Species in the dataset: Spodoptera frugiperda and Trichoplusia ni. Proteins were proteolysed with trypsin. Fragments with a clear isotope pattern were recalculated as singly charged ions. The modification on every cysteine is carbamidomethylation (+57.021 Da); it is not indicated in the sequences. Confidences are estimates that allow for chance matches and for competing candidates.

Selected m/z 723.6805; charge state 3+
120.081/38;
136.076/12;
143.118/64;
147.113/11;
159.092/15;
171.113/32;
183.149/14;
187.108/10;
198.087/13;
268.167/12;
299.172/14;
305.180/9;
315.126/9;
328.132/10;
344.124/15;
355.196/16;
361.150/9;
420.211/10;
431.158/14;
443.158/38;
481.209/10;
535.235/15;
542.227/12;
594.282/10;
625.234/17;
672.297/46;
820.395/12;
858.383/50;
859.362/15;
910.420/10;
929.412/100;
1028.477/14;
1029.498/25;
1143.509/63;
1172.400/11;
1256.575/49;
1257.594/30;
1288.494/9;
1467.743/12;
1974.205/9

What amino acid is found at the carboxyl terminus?
Lysine (K)

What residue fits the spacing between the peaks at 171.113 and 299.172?
A residue mass of 128.059, that of glutamine (Q), matches the observed gap of 128.059.

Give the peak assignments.
929.41 y8+, 143.12 a2+, 1143.51 y10+, 858.38 y7+, 1256.58 y11+, 672.30 y6+, 171.11 b2+, 159.09 W immonium, 535.24 y5+, 299.17 b3+, 1028.48 y9+, 268.17 int. GPI, 147.11 y1+, 420.21 y4+, 305.18 y3+

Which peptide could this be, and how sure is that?
1) AVQTMDGPILDVAWHDDGTK: 0.99

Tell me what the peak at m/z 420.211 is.
The ion at m/z 420.211 is y4+, corresponding to the last 4 residues (DGTK), charge 1+.

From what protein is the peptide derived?
mRNA export factor (LOC113494401, A0A7E5VJP8, Trichoplusia ni), residues 65 to 84.

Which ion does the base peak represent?
The ion y8+ accounts for m/z 929.412: the last 8 residues (AWHDDGTK), charge 1+.